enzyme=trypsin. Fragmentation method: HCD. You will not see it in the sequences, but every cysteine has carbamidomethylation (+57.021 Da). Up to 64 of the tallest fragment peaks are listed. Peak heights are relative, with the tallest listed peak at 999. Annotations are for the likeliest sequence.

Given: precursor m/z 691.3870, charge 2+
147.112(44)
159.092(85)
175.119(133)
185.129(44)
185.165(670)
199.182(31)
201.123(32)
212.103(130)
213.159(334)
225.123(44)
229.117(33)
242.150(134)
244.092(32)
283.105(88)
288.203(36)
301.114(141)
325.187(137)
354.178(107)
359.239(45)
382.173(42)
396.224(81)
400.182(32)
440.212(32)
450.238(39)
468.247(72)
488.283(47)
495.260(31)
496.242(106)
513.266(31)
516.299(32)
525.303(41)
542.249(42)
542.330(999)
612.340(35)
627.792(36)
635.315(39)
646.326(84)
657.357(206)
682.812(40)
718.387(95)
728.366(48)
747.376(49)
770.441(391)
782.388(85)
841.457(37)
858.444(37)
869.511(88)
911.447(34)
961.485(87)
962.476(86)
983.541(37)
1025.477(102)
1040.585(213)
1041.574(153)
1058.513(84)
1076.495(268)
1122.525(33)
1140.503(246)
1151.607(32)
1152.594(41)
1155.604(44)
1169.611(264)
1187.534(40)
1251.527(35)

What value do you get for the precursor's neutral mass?
Result 1380.759 Da; calc: (m/z − 1.00728) × 2.

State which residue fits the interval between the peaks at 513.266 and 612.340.
Spacing 99.074 -> valine (V), residue mass 99.068.

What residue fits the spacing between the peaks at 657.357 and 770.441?
gap=113.084; residue=leucine or isoleucine (L/I); residue mass=113.084

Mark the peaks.
147.112 [y1], 542.330 [y5], 657.357 [y6], 770.441 [y7], 869.511 [y8], 983.541 [y9], 1040.585 [y10], 1169.611 [y11], 213.159 [b2], 513.266 [b5], 612.340 [b6], 201.123 [y2-NH3], 525.303 [y5-NH3], 1151.607 [y11-H2O], 1152.594 [y11-NH3], 495.260 [b5-H2O], 496.242 [b5-NH3], 185.165 [a2], 185.129 [int(LA)], 212.103 [int(PN)], 229.117 [int(VE)], 283.105 [int(EGN-H2O)], 301.114 [int(EGN)], 325.187 [int(PNL)], 396.224 [int(PNLA)], 400.182 [int(VEGN)], 440.212 [int(LDPN)]

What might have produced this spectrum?
LVEGNVLDPNLAK
Confidence: 99%
Probable co-eluting peptide: LQDNEFM[Oxidation]EALR (2+), giving 175.119 [y1], 242.150 [b2], 288.203 [y2], 359.239 [y3], 488.283 [y4], 635.315 [y5], 782.388 [y6], 1025.477 [y8], 1140.503 [y9]